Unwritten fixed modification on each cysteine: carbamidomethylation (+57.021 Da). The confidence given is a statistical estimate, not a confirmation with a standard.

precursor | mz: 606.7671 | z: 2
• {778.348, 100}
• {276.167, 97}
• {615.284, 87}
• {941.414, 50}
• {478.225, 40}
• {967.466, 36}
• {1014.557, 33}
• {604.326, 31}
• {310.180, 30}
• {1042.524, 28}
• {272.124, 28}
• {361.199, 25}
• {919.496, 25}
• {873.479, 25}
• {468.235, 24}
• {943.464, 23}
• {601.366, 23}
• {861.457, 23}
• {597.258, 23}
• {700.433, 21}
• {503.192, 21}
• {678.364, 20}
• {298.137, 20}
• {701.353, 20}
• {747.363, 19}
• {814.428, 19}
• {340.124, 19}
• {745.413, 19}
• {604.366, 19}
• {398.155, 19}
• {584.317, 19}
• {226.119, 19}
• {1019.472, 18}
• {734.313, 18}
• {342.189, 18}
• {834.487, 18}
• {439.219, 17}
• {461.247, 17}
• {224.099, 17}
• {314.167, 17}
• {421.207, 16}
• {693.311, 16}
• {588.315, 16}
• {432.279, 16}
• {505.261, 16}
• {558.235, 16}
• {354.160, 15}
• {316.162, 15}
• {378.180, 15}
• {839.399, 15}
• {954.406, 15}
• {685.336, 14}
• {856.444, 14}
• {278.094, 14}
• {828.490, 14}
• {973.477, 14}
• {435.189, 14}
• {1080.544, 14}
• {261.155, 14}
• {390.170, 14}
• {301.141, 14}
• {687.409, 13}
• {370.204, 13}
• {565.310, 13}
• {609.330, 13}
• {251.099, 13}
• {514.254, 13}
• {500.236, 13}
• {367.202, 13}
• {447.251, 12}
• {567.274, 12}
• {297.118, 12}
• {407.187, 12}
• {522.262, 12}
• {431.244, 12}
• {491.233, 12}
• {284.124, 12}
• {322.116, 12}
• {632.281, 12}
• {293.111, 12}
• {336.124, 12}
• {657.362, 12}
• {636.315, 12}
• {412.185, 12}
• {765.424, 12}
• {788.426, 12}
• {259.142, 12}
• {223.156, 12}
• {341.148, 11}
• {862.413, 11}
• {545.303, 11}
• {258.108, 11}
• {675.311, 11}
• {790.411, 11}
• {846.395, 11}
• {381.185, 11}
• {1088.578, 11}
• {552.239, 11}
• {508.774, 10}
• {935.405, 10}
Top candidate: GDVYYHSDTR - firm, 99%
Mods: none; Bonds covered: 5 of 9; Neutral mass: 1211.520 Da; Peptide ends: one end was not made by the enzyme; Stretches of unproven order: G1-V3, S7-D8, T9-R10
Fragment ions: 259.14 y2-17, 272.12 b3, 276.17 y2, 322.12 int. HSD-18, 340.12 int. HSD, 435.19 b4, 478.23 y4, 503.19 int. YHSD, 615.28 y5, 778.35 y6, 941.41 y7

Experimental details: The biological source of the sample is Arabidopsis thaliana. GS-tagged KNL2 was affinity-purified on IgG magnetic beads from PSB-D cell extracts, separated by SDS-PAGE, and the gel lanes were sliced and digested in-gel with trypsin. Peptides were run on a C18 nanoLC coupled to a maXis plus UHR-QTOF with DDA and CID. The sample: extract: IgG bead affinity purification, in-gel tryptic digest. enzyme=trypsin. The mass spectrometer was maXis.